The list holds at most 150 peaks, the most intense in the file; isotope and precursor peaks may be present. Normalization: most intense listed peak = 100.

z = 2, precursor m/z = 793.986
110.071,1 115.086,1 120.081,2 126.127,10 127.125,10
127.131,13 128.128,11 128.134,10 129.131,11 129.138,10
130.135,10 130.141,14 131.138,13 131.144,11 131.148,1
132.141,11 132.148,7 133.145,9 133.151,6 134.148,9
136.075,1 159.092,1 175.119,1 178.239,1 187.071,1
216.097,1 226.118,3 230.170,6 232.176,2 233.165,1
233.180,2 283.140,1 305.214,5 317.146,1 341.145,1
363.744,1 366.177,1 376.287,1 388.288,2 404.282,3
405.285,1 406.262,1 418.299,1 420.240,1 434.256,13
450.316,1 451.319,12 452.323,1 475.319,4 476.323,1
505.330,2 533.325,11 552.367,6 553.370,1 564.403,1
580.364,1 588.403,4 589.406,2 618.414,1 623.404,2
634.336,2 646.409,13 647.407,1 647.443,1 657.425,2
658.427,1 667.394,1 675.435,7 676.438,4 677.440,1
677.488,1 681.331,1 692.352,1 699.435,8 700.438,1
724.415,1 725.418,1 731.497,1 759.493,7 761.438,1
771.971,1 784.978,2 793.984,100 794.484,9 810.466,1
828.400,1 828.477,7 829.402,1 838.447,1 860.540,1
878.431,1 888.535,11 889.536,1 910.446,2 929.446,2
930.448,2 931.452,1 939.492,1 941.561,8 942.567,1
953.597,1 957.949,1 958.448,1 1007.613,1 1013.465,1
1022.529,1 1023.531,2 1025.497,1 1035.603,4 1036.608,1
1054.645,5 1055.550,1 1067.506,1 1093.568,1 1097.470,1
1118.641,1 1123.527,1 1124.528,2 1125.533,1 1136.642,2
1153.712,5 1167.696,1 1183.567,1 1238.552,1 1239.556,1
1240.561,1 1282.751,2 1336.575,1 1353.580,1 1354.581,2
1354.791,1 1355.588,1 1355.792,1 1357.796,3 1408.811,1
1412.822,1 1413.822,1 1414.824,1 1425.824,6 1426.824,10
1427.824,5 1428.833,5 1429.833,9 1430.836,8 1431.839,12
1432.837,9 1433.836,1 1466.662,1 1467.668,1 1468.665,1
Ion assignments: 120.08 is imm(F) | 126.13 is reporter | 127.13 is reporter | 127.13 is reporter | 128.13 is reporter | 128.13 is reporter | 129.13 is reporter | 129.14 is reporter | 130.14 is reporter | 130.14 is reporter | 131.14 is reporter | 131.14 is reporter | 131.15 is reporter | 132.14 is reporter | 132.15 is reporter | 133.15 is reporter | 133.15 is reporter | 134.15 is reporter | 305.21 is cleaved tag | 406.26 is a(1) | 434.26 is b(1) | 451.32 is y(1) | 452.32 is y(1) 13C | 505.33 is a(2) | 533.33 is b(2) | 552.37 is y(2) | 553.37 is y(2) 13C | 618.41 is a(3) | 646.41 is b(3) | 647.41 is b(3) 13C | 699.44 is y(3) | 700.44 is y(3) 13C | 731.50 is a(4) | 759.49 is b(4) | 784.98 is precursor-H2O++ | 793.98 is precursor++ | 794.48 is precursor++ 13C | 810.47 is y(4)-H2O | 828.48 is y(4) | 860.54 is a(5) | 888.54 is b(5) | 889.54 is b(5) 13C | 941.56 is y(5) | 942.57 is y(5) 13C | 1007.61 is a(6) | 1035.60 is b(6) | 1036.61 is b(6) 13C | 1054.65 is y(6) | 1118.64 is b(7)-H2O | 1136.64 is b(7) | 1153.71 is y(7)
ID: (+304.21)-EVILEFTK(+304.21) - 99%
Calculated monoisotopic mass: 1585.9576 Da
Explained intensity: 70%
Cleavages seen: 7 of 7
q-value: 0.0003
Protein: Intermembrane lipid transfer protein VPS13C (VPS13C, Q709C8)
Residues: 919-926
Taxon: Homo sapiens
Order not shown by the fragments: none
Probably co-isolated: (+304.21)-DVDFELIK(+304.21) (2+, m/z 793.97): 564.40 is y(2) | 634.34 is b(3) | 677.49 is y(3) | 910.45 is b(5) | 953.60 is y(5) | 1023.53 is b(6) | 1167.70 is y(7)

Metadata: Sample: Homo sapiens. Sample details: strain: GSC456; material: glioblastoma stem cells; health: glioblastoma; fraction: 04. Proteins were digested with trypsin. Instrument = Orbitrap Fusion Lumos; fragmentation = HCD.